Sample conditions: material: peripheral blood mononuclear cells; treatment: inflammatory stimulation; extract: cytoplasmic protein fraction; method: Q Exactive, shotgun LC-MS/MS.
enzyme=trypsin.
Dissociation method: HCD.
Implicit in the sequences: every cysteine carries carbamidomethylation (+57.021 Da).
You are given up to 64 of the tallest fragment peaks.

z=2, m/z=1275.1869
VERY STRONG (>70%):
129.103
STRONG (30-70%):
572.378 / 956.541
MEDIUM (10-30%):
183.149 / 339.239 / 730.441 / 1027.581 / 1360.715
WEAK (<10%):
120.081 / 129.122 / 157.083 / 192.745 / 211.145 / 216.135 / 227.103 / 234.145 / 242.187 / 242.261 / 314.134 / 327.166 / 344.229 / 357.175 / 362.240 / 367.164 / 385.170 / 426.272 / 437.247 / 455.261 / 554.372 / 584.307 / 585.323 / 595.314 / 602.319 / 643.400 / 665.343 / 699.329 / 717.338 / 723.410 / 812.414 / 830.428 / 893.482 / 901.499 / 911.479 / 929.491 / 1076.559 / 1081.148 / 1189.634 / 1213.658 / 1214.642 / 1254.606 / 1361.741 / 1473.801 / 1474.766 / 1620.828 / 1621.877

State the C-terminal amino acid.
Lysine, written K.

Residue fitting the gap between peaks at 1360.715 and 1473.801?
Gap 113.086: leucine or isoleucine (L/I), residue mass 113.084.

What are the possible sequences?
ESKKEDLVFIFWAPESAPLKSK, 99%

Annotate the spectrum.
imm(F) 120.081 | y1-H2O 129.103 | PL-CO internal 183.149 | PL internal 211.145 | y2-H2O 216.135 | PE internal 227.103 | y2 234.145 | LK internal 242.187 | PES internal 314.134 | b3-H2O 327.166 | PLK internal 339.239 | y3-H2O 344.229 | y3 362.240 | APES internal 385.170 | PLKS internal 426.272 | b4-H2O 455.261 | y5-H2O 554.372 | y5 572.378 | b5-H2O 584.307 | b5 602.319 | b6-H2O 699.329 | b6 717.338 | y7 730.441 | b7-H2O 812.414 | b7 830.428 | a8 901.499 | b8-H2O 911.479 | b8 929.491 | y9 956.541 | y10 1027.581 | b9 1076.559 | b10 1189.634 | y11 1213.658 | y12 1360.715 | y13 1473.801

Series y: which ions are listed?
y2, y3, y5, y7, y9, y10, y11, y12 and y13.

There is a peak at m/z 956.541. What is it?
The peak at m/z 956.541 belongs to y9, i.e. the last 9 residues (PESAPLKSK), charge 1+.

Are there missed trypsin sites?
3 skipped, after K3, K4 and K20.

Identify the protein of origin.
Cofilin-1 (CFL1, P23528), residues 93 to 114 (shared; other genes: 1).